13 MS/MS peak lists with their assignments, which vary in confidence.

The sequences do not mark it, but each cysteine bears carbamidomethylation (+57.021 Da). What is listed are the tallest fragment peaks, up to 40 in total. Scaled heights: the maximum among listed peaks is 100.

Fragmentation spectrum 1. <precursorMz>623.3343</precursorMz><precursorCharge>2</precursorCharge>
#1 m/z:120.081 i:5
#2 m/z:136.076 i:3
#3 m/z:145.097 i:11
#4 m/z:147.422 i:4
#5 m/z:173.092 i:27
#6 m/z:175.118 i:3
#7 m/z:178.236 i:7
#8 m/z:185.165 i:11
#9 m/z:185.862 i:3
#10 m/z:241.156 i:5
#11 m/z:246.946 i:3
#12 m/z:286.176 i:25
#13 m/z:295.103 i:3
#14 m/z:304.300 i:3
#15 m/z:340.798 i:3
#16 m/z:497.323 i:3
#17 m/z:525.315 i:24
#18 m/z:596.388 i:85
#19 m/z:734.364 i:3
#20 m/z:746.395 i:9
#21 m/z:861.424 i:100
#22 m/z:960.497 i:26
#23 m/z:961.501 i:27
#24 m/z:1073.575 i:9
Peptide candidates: {"TALVN[+0.9840]GCQLLR": "99%"}
Measured neutral mass: 1244.654 Da
Interpreted peaks:
  145.097 a2
  173.092 b2
  175.118 y1
  286.176 b3
  746.395 y6
  861.424 y7
  960.497 y8
  961.501 y8 isotope
  1073.575 y9

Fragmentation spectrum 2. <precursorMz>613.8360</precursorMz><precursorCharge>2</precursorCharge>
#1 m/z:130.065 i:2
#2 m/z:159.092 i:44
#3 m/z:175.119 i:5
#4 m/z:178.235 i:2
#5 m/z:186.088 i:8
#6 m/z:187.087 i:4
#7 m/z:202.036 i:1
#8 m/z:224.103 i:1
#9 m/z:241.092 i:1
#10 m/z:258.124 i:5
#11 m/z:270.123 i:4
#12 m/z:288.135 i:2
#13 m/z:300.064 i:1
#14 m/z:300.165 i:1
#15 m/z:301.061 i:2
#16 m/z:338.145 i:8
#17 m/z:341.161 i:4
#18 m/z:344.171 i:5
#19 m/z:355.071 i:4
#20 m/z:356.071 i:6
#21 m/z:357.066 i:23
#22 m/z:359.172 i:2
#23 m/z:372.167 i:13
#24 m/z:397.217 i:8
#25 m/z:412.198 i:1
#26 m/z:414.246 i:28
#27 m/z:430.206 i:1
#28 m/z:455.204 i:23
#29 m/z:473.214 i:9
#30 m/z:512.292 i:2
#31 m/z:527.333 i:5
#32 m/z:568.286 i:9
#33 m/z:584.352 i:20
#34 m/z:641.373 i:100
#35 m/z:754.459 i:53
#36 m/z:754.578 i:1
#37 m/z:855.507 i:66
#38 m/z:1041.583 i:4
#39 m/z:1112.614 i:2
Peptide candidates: {"[+43.0058]-AAWTLGGLPAAR": "90%"}
Source protein: Uncharacterized protein LOC113493393 (LOC113493393, A0A7E5VFT7) | Protein positions: 234-245 | Measured neutral mass: 1225.657 Da
Interpreted peaks:
  159.092 W immonium
  175.119 y1
  186.088 b2
  258.124 internal AW
  270.123 internal WT-H2O
  288.135 internal WT
  300.165 y3-NH3
  341.161 internal AWT-H2O
  344.171 a3
  359.172 internal AWT
  372.167 b3
  397.217 y4-NH3
  414.246 y4
  455.204 b4-H2O
  473.214 b4
  512.292 y10-H2O++
  527.333 y5
  568.286 b5-H2O
  584.352 y6
  641.373 y7
  754.459 y8
  855.507 y9
  1041.583 y10
  1112.614 y11

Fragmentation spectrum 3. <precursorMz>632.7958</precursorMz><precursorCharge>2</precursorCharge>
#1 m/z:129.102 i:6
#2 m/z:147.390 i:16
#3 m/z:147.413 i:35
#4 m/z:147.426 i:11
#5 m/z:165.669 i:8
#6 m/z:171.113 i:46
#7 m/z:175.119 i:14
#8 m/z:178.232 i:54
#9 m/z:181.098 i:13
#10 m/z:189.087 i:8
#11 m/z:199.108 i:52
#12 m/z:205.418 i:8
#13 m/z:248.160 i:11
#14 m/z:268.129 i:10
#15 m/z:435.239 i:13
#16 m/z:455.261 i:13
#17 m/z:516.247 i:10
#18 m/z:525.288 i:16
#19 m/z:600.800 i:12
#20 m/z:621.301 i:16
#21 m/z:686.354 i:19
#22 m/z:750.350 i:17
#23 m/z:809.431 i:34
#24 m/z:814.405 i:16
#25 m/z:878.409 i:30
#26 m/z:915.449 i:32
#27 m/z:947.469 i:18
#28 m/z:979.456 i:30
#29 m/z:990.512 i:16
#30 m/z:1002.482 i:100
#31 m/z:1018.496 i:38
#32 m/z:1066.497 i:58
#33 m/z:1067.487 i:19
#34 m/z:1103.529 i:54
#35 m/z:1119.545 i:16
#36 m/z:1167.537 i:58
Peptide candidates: {"PTSTQEADLM[+15.9949]R": "99%"}
Source protein: Actin-related protein 2/3 complex subunit 3 (LOC113503053, A0A7E5WIQ5) | Protein positions: 120-130 | Measured neutral mass: 1263.577 Da
Interpreted peaks:
  171.113 a2
  175.119 y1
  181.098 b2-H2O
  199.108 b2
  268.129 b3-H2O
  435.239 y3
  600.800 parent-CH4SO++
  621.301 y5
  686.354 y6-CH4SO
  750.350 y6
  814.405 y7-CH4SO
  878.409 y7
  979.456 y8
  1066.497 y9
  1167.537 y10

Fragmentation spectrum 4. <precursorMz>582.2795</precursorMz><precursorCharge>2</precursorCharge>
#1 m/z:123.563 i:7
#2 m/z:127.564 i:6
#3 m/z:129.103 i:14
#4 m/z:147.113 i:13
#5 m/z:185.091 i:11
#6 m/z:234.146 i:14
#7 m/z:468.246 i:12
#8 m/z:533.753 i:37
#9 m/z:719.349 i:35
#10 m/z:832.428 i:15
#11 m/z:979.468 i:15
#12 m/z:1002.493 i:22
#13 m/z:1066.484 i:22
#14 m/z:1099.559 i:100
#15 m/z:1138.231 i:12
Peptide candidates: {"PSM[+15.9949]LNHSFSK": "99%"}
Measured neutral mass: 1162.544 Da
Interpreted peaks:
  129.103 y1-H2O
  147.113 y1
  185.091 b2
  234.146 y2
  468.246 y4
  533.753 y9++
  719.349 y6
  832.428 y7
  979.468 y8

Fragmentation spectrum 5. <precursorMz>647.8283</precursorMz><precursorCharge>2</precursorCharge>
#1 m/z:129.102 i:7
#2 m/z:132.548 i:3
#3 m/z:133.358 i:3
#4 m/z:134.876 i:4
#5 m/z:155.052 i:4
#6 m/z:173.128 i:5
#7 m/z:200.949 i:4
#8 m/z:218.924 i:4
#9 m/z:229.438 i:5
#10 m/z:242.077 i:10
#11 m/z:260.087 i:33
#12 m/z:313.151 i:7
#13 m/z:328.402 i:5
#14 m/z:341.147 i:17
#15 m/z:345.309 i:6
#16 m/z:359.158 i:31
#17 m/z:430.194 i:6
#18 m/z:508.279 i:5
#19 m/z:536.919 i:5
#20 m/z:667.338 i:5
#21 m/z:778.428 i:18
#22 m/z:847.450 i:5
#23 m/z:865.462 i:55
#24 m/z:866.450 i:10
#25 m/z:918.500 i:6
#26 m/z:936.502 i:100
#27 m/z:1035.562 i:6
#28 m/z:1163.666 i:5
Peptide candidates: {"[+43.0058]-DTVASTVDSTKK": "35%"}
Measured neutral mass: 1293.642 Da
Interpreted peaks:
  129.102 y1-H2O
  242.077 b2-H2O
  260.087 b2
  341.147 b3-H2O
  359.158 b3
  430.194 b4
  778.428 y7
  847.450 y8-H2O
  865.462 y8
  918.500 y9-H2O
  936.502 y9
  1035.562 y10

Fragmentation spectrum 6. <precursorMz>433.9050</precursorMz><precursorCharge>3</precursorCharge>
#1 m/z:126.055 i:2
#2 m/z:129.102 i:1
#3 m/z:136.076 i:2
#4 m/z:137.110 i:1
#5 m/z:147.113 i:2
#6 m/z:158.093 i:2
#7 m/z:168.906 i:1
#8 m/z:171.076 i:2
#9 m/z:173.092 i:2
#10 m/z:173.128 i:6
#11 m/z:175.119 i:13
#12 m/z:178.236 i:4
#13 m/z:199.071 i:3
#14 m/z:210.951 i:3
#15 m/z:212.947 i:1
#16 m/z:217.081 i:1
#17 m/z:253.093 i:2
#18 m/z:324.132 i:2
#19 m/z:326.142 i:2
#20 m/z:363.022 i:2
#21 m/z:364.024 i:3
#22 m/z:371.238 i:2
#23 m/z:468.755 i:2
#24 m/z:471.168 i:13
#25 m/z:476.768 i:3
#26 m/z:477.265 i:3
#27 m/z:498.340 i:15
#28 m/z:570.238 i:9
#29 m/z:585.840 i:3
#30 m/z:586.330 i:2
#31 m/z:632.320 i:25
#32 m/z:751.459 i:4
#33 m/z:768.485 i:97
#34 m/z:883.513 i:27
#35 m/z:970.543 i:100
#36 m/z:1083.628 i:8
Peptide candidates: {"ESISN[+0.9840]NRPILR": "98%"}
Measured neutral mass: 1298.693 Da
Interpreted peaks:
  158.093 y1-NH3
  175.119 y1
  199.071 b2-H2O
  217.081 b2
  476.768 y8-H2O++
  477.265 y8-NH3++
  498.340 y4
  585.840 y10++
  751.459 y6-NH3
  768.485 y6
  883.513 y7
  970.543 y8
  1083.628 y9

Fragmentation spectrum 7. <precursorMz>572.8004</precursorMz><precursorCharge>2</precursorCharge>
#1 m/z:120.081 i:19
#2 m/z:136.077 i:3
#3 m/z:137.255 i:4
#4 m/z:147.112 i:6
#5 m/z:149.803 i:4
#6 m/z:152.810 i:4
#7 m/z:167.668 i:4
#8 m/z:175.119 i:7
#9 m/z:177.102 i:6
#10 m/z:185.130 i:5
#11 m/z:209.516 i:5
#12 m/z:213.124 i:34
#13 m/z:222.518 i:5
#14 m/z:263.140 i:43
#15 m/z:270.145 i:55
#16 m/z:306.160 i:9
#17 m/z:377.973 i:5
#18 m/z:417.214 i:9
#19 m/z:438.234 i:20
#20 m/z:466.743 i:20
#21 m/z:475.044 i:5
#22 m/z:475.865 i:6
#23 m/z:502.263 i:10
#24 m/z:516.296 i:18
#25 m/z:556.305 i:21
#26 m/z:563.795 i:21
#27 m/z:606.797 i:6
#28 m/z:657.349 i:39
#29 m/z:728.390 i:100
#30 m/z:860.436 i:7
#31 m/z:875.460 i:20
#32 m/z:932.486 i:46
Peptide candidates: {"[+27.9949]-IAGFATHLMR": "90%"}
Measured neutral mass: 1143.586 Da
Interpreted peaks:
  120.081 F immonium
  175.119 y1
  185.130 a2
  213.124 b2
  270.145 b3
  306.160 y2
  417.214 b4
  438.234 y7++
  466.743 y8++
  502.263 y9++
  556.305 y4
  563.795 parent-H2O++
  657.349 y5
  728.390 y6
  875.460 y7
  932.486 y8

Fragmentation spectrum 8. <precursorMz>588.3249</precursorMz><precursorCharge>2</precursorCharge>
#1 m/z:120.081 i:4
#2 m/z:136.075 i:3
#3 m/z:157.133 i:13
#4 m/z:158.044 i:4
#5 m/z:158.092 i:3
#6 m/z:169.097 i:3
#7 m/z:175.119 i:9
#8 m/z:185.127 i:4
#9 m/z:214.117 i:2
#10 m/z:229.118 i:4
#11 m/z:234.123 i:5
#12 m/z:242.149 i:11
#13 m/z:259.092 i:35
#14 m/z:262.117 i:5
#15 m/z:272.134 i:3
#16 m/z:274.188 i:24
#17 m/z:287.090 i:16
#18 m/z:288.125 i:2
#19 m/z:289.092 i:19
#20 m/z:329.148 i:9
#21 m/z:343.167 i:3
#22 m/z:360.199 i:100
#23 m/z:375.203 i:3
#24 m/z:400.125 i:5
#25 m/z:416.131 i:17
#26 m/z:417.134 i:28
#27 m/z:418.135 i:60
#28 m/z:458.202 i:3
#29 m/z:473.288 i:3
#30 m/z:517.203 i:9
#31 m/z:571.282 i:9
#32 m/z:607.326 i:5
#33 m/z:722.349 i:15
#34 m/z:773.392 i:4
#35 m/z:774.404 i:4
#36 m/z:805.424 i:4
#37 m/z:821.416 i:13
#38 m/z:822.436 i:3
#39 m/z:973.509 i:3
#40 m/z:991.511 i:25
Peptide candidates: {"AIGLVDAFDVR": "99%"}
Source protein: Acyl-coenzyme A oxidase (LOC113496636, A0A7E5VTP0) | Protein positions: 610-620 | Measured neutral mass: 1174.635 Da
Interpreted peaks:
  120.081 F immonium
  157.133 a2
  158.092 y1-NH3
  175.119 y1
  185.127 b2
  242.149 b3
  274.188 y2
  607.326 y5
  722.349 y6
  821.416 y7
  973.509 y9-H2O
  991.511 y9

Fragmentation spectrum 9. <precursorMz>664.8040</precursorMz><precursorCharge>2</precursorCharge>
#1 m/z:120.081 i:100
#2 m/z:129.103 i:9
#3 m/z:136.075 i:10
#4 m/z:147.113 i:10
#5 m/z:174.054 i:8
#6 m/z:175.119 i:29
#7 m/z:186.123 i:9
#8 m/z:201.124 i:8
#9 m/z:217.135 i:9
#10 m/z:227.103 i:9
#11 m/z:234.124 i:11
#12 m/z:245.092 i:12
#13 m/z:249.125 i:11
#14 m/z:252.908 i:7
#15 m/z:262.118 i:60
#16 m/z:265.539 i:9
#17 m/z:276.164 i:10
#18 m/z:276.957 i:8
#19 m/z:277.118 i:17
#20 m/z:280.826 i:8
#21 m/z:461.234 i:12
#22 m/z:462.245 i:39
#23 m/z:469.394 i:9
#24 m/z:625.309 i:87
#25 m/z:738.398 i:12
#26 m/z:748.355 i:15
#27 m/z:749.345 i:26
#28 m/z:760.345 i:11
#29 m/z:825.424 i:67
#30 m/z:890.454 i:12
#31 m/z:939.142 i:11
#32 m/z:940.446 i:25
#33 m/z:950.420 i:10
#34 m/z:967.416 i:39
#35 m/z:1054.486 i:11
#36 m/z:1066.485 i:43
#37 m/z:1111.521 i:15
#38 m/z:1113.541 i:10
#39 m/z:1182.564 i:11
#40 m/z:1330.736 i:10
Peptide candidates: {"TN[+0.9840]GNDSIYWTR at M+1": "90%"}
Measured neutral mass: 1327.593 Da (M+1 peak)
Interpreted peaks:
  136.075 Y immonium
  175.119 y1
  276.164 y2
  462.245 y3
  625.309 y4
  738.398 y5
  825.424 y6
  940.446 y7
  1054.486 y8
  1111.521 y9

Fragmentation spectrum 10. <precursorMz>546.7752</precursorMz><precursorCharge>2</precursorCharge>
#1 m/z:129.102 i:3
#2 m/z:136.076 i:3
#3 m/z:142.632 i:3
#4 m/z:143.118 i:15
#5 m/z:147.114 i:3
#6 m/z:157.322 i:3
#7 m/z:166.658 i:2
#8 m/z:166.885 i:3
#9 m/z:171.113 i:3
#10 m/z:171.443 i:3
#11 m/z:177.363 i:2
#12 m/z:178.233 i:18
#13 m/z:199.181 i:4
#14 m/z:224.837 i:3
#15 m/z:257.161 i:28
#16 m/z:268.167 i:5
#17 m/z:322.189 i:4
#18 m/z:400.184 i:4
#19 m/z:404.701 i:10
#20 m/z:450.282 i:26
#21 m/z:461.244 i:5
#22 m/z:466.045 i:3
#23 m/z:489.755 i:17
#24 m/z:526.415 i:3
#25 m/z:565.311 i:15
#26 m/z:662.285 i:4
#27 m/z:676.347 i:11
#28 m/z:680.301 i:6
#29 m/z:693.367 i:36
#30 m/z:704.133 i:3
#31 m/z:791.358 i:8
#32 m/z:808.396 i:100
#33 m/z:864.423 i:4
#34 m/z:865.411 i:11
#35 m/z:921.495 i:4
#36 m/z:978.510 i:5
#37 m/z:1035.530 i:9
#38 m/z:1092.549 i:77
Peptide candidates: {"GGGIDQDFRK": "99%"}
Source protein: SFRICE_004963 (LOC118272989, A0A2H1V0G1) | Protein positions: 44-53 | Measured neutral mass: 1091.536 Da
Interpreted peaks:
  129.102 y1-H2O
  143.118 internal GI-CO
  147.114 y1
  171.113 internal GI
  400.184 b5
  404.701 y6++
  450.282 y3
  461.244 y7++
  489.755 y8++
  565.311 y4
  676.347 y5-NH3
  693.367 y5
  808.396 y6
  978.510 y8
  1035.530 y9
  1092.549 parent

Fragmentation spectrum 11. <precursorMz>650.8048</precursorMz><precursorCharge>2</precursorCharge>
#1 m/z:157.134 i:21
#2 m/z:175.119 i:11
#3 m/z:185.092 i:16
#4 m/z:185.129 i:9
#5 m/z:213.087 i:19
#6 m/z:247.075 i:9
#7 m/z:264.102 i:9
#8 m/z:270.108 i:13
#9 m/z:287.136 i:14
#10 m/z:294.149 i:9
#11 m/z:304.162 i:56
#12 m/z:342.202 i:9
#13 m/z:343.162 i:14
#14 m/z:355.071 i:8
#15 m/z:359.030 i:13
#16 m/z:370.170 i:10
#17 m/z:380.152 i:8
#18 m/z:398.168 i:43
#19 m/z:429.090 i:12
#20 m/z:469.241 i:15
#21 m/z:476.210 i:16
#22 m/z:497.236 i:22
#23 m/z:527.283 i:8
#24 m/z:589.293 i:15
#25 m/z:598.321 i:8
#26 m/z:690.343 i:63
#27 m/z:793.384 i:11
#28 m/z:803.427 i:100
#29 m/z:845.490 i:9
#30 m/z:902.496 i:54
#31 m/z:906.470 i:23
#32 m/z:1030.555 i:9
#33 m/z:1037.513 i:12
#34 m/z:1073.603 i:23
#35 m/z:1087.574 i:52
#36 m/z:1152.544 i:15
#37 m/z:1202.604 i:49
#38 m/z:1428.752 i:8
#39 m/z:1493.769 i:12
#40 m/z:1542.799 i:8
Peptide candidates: {"AIEDIHNLMNM": "75%"}
Measured neutral mass: 1299.595 Da
Interpreted peaks:
  157.134 a2
  185.129 b2
  247.075 y2-NH3
  264.102 y2
  793.384 b7
  906.470 b8
  1037.513 b9

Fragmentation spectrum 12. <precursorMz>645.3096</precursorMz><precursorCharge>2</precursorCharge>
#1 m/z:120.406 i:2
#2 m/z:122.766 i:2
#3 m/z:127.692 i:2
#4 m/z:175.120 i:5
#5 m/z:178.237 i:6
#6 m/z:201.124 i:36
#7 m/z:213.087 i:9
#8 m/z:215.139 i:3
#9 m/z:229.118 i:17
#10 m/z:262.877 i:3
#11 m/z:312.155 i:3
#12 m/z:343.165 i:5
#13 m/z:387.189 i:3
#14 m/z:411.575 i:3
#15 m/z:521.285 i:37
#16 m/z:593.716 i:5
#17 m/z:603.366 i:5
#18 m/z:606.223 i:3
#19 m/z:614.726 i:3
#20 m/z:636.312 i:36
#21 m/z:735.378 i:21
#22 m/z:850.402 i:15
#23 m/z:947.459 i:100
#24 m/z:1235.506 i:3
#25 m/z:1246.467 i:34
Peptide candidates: {"DLNPDVN[+0.9840]AFQR": "99%"}
Measured neutral mass: 1288.605 Da
Interpreted peaks:
  175.120 y1
  201.124 a2
  213.087 internal PD
  229.118 b2
  312.155 internal PDV
  343.165 b3
  521.285 y4
  636.312 y5
  735.378 y6
  850.402 y7
  947.459 y8

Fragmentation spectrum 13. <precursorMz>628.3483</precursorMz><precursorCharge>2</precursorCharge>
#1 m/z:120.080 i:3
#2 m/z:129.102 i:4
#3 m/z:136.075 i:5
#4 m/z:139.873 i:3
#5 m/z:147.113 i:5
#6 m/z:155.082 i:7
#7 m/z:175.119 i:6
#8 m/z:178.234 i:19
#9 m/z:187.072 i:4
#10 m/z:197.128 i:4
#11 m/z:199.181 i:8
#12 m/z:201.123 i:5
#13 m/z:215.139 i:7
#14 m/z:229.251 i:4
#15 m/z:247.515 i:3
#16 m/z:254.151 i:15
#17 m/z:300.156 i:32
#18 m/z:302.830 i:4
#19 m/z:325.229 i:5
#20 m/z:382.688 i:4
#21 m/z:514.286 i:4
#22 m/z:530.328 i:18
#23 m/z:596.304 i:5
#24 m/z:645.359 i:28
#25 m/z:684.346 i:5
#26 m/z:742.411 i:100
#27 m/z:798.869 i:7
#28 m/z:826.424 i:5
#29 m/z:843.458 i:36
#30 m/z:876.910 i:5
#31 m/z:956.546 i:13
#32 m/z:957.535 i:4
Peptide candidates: {"ADIITPN[+0.9840]GLNVK": "98%"}
Measured neutral mass: 1254.682 Da
Interpreted peaks:
  129.102 y1-H2O
  147.113 y1
  187.072 b2
  197.128 internal IT-H2O
  215.139 internal IT
  300.156 b3
  514.286 b5
  530.328 y5
  596.304 internal PN[+0.9840]GLNV
  645.359 y6
  742.411 y7
  843.458 y8
  956.546 y9

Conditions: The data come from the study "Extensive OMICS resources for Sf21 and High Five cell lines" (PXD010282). The study covers Spodoptera frugiperda and Trichoplusia ni. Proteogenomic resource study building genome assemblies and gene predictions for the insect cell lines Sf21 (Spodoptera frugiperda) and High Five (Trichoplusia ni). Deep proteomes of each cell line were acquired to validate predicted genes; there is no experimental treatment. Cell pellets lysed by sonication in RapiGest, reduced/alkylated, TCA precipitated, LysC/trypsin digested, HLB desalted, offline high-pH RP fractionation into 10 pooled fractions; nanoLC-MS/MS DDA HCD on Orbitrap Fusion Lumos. Enzymatic digestion was performed using trypsin. These are deconvoluted peaks, so an ion of higher charge, the precursor included, can appear at its 1+ m/z.